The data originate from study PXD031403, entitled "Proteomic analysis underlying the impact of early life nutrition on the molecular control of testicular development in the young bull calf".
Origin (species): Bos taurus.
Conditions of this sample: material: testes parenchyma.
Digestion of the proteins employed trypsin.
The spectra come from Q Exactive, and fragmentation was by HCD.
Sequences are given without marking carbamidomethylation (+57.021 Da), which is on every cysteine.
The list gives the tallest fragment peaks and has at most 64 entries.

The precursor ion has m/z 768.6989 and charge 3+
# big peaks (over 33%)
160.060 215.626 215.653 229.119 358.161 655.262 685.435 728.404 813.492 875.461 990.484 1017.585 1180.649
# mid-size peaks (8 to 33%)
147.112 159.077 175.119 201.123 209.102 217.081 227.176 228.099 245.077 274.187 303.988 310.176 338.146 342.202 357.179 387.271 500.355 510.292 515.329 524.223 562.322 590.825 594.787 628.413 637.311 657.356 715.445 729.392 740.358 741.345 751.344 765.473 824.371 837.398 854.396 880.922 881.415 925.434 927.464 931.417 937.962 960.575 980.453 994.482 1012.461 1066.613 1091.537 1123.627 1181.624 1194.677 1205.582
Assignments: 147.112: y1 +K, 310.176: y2 +Y, 510.292: y4 +SL, 657.356: y5 +F, 728.404: y6 +A, 875.461: y7 +F, 990.484: y8 +D, 1091.537: y9 +T, 1205.582: y10 +N, 980.453: y18++, 159.077: b2 +GT, 854.396: b9, 925.434: b10 +A, 1012.461: b11 +S, 824.371: b17++, 594.787: y10-NH3++, 228.099: b3-H2O
Possible peptides:
- GTSVDGHSLASSNTDFAFSLYK, very strong, 99%
Modified residues: none
Formula: C101H150N26O36
Matched intensity: 24%
Bond coverage: 14 of 21
Measured neutral mass: 2303.075 Da